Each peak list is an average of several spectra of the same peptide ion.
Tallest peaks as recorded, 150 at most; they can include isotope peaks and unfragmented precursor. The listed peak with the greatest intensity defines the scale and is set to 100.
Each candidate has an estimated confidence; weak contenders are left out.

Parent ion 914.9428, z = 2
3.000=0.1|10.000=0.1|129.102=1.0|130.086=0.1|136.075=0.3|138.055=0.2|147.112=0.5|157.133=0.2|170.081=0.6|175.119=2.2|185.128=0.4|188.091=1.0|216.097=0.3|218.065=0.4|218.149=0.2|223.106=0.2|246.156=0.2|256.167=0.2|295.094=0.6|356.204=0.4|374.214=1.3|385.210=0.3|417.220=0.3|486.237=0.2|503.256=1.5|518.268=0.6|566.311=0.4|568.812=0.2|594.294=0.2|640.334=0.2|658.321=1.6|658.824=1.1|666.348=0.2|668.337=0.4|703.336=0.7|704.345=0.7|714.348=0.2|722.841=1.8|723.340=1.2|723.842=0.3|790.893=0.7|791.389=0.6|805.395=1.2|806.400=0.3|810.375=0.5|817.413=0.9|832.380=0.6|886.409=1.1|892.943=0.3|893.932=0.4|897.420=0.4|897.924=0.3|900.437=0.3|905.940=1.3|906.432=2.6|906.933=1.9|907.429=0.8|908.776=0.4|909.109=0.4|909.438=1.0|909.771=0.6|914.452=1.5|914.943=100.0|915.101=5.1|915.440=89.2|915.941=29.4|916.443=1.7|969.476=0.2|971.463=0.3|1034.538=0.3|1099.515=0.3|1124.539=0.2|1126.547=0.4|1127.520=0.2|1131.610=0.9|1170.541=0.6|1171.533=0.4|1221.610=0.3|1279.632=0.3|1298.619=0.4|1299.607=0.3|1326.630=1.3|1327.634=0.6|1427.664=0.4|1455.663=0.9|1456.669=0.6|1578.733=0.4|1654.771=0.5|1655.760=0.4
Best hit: LAAEEQAQREAEEQAR
Probability: 99%
Modifications: none
Chemical formula: C73H121N25O30
Intensity explained: 90%
Protein match: Translation initiation factor IF-2 (infB, P0A705)
Residues: 102-117
Residues whose order the peaks leave open: L1-A2, A7-R9, A11-E12
Peak identities: 157.133 (a_2+); 175.119 (y_1+); 185.128 (b_2+); 246.156 (y_2+); 256.167 (b_3+); 356.204 (y_3-H2O+); 374.214 (y_3+); 385.210 (b_4+); 486.237 (y_4-NH3+); 503.256 (y_4+); 594.294 (y_10++); 658.321 (y_11++); 658.824 (y_11++ isotope); 703.336 (y_6+); 722.841 (y_12++); 723.340 (y_12++ isotope); 723.842 (y_12++ 2nd isotope); 832.380 (y_7+); 905.940 (parent-H2O++); 906.432 (parent-NH3++); 906.933 (parent-NH3++ isotope); 907.429 (parent-NH3++ 2nd isotope); 914.943 (parent++); 915.440 (parent++ isotope); 915.941 (parent++ 2nd isotope); 916.443 (parent++ 3rd isotope); 971.463 (y_8-NH3+); 1099.515 (y_9-NH3+); 1126.547 (b_10+); 1170.541 (y_10-NH3+); 1171.533 (y_10-NH3+ isotope); 1298.619 (y_11-NH3+); 1299.607 (y_11-NH3+ isotope); 1326.630 (b_12+); 1327.634 (b_12+ isotope); 1427.664 (y_12-NH3+); 1455.663 (b_13+); 1456.669 (b_13+ isotope); 1654.771 (b_15+); 1655.760 (b_15+ isotope)

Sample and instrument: The biological source of the sample is Escherichia coli. Fragmentation by HCD.